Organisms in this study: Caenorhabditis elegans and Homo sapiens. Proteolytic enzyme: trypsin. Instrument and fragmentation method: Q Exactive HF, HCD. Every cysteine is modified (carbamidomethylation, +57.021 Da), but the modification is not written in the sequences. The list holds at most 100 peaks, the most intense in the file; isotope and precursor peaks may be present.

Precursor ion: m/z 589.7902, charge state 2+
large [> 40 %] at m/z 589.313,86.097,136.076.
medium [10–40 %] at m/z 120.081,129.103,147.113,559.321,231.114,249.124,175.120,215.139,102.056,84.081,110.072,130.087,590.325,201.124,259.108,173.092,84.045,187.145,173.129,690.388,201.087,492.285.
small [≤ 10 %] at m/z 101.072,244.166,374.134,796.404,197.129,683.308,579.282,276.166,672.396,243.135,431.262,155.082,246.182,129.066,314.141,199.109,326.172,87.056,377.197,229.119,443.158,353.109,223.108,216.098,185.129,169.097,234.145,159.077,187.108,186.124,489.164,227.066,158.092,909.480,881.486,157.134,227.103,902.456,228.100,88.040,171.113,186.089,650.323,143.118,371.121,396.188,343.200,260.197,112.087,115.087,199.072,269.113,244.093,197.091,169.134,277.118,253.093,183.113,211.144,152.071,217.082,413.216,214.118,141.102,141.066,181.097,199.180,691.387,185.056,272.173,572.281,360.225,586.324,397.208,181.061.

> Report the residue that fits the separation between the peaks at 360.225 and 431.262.
The gap comes to 71.037. The residue that fits is alanine (A), residue mass 71.037.

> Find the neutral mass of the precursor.
Neutral mass = 2 × (m/z − 1.00728) = 1177.566 Da.

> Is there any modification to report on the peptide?
Nope.

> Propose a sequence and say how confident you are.
EFDDIGAANVK
Confidence: 99%

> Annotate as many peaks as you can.
84.05 imm. E-H2O
84.08 imm. K-NH3
86.10 imm. L/I
87.06 imm. N
88.04 imm. D
102.06 a1
120.08 imm. F
129.10 y1-H2O
130.09 y1-NH3
147.11 y1
246.18 y2
249.12 a2
259.11 b2-H2O
277.12 b2
343.20 y3-NH3
360.23 y3
374.13 b3-H2O
431.26 y4
489.16 b4-H2O
559.32 y6
902.46 y9

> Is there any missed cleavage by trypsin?
Missed cleavages: none.

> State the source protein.
Cysteine protease atg-4.1 (atg-4.1, K8ESC5, Caenorhabditis elegans), residues 443 to 453.